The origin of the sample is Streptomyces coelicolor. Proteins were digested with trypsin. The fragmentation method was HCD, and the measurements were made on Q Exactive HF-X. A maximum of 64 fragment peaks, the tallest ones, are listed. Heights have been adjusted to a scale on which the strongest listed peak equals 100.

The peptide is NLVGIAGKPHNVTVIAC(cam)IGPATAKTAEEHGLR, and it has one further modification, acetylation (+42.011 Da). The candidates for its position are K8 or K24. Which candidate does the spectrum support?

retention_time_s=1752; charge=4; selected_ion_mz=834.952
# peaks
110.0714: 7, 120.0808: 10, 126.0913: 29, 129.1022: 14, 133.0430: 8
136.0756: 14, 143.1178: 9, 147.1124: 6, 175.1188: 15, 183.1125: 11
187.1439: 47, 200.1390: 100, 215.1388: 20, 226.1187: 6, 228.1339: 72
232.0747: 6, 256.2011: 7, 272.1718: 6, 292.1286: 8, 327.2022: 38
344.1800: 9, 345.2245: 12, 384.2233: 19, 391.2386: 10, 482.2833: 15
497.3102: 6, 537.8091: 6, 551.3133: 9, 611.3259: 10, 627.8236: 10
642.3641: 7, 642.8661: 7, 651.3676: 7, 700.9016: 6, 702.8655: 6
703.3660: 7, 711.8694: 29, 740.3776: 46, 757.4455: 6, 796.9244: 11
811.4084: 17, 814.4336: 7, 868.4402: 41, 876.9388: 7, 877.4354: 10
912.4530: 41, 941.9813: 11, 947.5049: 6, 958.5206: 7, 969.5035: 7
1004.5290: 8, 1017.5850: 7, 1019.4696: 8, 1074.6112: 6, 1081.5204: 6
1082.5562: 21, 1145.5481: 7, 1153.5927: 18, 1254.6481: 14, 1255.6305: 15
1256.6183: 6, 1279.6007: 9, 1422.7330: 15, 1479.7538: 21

It sits on K24: NLVGIAGKPHNVTVIAC(cam)IGPATAK(ac)TAEEHGLR. y(13)^2+ at 711.8694, y(9) at 1082.5562 and y(14) at 1479.7538 will fit K24 but will not fit K8.

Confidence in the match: 99%
Peak assignments:
110.07: imm(H)
126.09: imm(K(ac)-17)
133.04: imm(C(cam))
143.12: imm(K(ac))
175.12: y(1)
200.14: a(2)
226.12: internal GPA
228.13: b(2)
232.07: internal AC(cam)
327.20: b(3)
345.22: y(3)
384.22: b(4)
482.28: y(4)
497.31: b(5)
551.31: b(11)^2+
611.33: y(5)
627.82: y(11)^2+
642.36: b(13)-18^2+
642.87: b(13)-18^2+ iso1
651.37: b(13)^2+
700.90: b(14)^2+
702.87: y(13)-18^2+
703.37: y(13)-18^2+ iso1
711.87: y(13)^2+
757.45: b(15)^2+
796.92: y(15)^2+
811.41: y(7)
876.94: y(16)^2+
877.44: y(16)^2+ iso1
912.45: y(8)
947.50: y(27)^3+
1082.56: y(9)
1153.59: y(10)
1254.65: y(11)
1422.73: y(13)
1479.75: y(14)